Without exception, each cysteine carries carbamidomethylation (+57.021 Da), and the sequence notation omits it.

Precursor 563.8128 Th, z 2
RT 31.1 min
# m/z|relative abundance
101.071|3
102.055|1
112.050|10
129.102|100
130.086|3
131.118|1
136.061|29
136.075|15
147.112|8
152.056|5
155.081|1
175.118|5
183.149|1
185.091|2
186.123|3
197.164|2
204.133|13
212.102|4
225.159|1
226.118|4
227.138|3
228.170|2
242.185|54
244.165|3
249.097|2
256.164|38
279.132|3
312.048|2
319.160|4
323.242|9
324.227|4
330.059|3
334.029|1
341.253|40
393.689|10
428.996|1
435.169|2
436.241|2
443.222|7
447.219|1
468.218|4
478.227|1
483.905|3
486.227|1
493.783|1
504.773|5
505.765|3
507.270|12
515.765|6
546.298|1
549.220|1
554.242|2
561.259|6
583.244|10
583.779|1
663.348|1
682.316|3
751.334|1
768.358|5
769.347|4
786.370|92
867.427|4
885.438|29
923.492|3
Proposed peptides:
1. IKVPQNQN[Deamidated]GK, probability 98%
PTMs: deamidation on N8
Molecular formula: C48H83N15O16
Matched intensity: 70%
From protein: Nucleolin (NCL, P19338)
Precursor neutral mass: 1125.611 Da
Fragment matches:
- 147.112: y1
- 204.133: y2
- 319.160: y3
- 447.219: y4
- 561.259: y5
- 786.370: y7
- 393.689: y7^2
- 885.438: y8
- 443.222: y8^2
- 507.270: y9^2
- 242.185: b2
- 341.253: b3
- 923.492: b8
- 129.102: y1-H2O
- 130.086: y1-NH3
- 186.123: y2-H2O
- 769.347: y7-NH3
- 225.159: b2-NH3
- 323.242: b3-H2O
- 324.227: b3-NH3
- 226.118: int PQ
- 228.170: int KV
- 468.218: int PQNQ
- 583.244: int PQNQN[Deamidated]
- 101.071: Imm-Q

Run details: The biological material was derived from Homo sapiens. The sample: strain: K562; material: nuclei; treatment: UV crosslinking; dose: 0.4 J/cm2 UVC; extract: serial poly(A) RNA interactome capture; method: nanoLC-MS/MS Q Exactive Plus, data-dependent; fraction: strong anion exchange pH 11. Fragmentation method: HCD.